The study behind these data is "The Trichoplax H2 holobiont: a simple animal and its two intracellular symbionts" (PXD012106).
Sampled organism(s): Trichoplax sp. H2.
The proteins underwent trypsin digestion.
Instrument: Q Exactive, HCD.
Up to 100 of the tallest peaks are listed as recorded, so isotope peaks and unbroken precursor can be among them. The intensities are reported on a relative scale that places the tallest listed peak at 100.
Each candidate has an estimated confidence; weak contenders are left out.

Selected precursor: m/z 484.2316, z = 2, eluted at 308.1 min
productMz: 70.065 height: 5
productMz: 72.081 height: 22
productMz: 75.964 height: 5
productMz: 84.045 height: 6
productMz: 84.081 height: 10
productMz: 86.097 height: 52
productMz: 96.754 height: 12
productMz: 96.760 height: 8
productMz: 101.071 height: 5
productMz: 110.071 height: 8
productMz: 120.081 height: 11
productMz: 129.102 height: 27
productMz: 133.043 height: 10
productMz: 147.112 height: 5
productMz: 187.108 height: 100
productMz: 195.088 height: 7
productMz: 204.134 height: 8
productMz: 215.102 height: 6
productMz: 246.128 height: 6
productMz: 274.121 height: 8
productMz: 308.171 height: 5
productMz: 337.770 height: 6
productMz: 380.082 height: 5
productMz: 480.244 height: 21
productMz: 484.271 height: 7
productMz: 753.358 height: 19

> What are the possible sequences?
DVC(cam)IFEGK (95%)

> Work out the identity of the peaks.
147.112	y1
204.134	y2
480.244	y4
753.358	y6
215.102	b2
129.102	y1-H2O
187.108	a2
246.128	int(C(cam)I-CO)
274.121	int(C(cam)I)
72.081	imm V
84.045	imm E-H2O
84.081	imm K-NH3
86.097	imm L/I
120.081	imm F
133.043	imm C(cam)

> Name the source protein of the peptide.
VWFC domain-containing protein (TRIADDRAFT_64394, B3SCG0, Trichoplax adhaerens), residues 255 to 262.

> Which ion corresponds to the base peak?
The identity of the m/z 187.108 peak is a2: the first 2 residues (DV), charge 1+, minus CO.

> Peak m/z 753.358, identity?
The identity of the m/z 753.358 peak is y6: the last 6 residues (CIFEGK), charge 1+.

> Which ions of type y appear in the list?
y1, y2, y4 and y6.